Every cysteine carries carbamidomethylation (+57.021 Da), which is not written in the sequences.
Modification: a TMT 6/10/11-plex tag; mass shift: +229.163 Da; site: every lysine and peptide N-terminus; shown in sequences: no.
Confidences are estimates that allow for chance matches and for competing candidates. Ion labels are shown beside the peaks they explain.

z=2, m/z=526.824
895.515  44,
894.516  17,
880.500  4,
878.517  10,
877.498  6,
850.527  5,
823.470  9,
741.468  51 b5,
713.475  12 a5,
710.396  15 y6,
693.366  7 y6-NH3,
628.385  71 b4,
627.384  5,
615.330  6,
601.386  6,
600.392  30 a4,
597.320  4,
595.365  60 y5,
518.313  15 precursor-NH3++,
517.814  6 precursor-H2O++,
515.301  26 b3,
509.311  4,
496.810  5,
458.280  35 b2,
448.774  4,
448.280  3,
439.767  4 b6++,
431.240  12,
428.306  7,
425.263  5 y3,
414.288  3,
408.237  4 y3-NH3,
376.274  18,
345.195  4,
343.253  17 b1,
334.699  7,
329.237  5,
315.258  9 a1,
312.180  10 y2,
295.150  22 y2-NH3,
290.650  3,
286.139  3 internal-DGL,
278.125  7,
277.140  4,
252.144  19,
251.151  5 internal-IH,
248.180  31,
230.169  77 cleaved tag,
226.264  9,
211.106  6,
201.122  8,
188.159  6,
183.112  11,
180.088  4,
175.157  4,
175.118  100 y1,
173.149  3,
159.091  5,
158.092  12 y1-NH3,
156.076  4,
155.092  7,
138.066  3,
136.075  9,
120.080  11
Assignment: LDGLIHR
Estimated confidence: 0.99
PTMs: only the fixed ones | Intensity explained: 64% | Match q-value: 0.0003 | Source protein: Integrator complex subunit 1 (INTS1, Q8N201) | Organism: Homo sapiens | Neutral mass: 1051.633 Da | Order not shown by the fragments: none

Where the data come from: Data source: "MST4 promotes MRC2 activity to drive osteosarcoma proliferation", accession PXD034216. Material from Homo sapiens was analysed. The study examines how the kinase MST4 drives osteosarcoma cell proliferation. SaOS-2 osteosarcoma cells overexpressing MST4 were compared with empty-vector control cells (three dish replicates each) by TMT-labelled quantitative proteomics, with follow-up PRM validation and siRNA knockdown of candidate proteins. Conditions of this sample: strain: SaOS-2; material: osteosarcoma cells; tmt mix: MST4 overexpression and empty vector control, three replicates each. The enzyme used for digestion was trypsin. Fragmentation by HCD; spectra measured on Orbitrap Fusion.